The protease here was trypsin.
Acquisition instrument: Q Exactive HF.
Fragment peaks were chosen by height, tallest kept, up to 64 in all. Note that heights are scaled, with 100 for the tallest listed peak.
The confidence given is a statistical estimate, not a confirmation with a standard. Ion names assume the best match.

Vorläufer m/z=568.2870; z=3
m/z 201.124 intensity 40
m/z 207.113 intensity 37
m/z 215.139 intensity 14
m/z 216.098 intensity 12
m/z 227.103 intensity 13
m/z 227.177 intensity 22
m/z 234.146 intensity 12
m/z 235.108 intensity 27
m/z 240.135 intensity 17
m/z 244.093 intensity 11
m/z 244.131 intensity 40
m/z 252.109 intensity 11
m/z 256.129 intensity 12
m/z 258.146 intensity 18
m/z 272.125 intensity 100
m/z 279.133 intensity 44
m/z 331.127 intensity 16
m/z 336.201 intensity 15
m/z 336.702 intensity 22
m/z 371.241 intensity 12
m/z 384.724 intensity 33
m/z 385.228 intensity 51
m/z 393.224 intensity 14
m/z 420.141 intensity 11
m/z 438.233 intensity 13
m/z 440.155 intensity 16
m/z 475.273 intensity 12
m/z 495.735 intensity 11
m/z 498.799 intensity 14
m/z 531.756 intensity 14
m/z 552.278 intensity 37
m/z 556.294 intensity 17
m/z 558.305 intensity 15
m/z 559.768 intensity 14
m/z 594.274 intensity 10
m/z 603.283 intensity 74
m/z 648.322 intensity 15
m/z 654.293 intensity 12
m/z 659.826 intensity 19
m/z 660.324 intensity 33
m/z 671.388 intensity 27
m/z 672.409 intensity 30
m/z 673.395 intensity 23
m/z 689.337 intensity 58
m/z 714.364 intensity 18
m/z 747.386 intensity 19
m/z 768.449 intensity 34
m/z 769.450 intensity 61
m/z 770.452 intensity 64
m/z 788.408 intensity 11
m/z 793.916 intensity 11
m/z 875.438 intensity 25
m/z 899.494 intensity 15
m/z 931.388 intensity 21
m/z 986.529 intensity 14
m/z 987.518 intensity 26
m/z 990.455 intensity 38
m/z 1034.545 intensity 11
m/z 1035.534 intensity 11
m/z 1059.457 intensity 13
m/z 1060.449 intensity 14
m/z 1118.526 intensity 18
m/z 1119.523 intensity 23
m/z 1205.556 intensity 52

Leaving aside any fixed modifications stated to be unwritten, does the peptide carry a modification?
No modifications to list.

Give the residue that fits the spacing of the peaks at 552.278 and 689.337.
That is a gap of 137.059, so it matches histidine (H) (residue mass 137.059).

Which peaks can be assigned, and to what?
216.098: int(SGA), 244.093: int(GAD), 244.131: a3, 258.146: y2-NH3, 272.125: b3, 331.127: int(SGAD), 438.233: y3, 495.735: y8++, 552.278: y4, 559.768: y10++, 594.274: y11-H2O++, 603.283: y11++, 659.826: y12++, 689.337: y5, 788.408: y6, 875.438: y7, 990.455: y8, 1118.526: y10, 1119.523: y10 M+1, 1205.556: y11

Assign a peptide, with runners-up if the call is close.
DGVILSGADSVHNYQK (very high)

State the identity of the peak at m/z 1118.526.
That's y10 at m/z 1118.526, in other words the last 10 residues (GADSVHNYQK), charge 1+.

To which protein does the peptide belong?
LOW QUALITY PROTEIN: calsyntenin-1 (LOC113519465, A0ABM3MNR2), residues 693 to 708.

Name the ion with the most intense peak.
What appears at m/z 272.125 is b3, namely the first 3 residues (DGV), charge 1+.

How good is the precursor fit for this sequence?
The calculated m/z comes out at 568.2847, for an error of +4.1 ppm.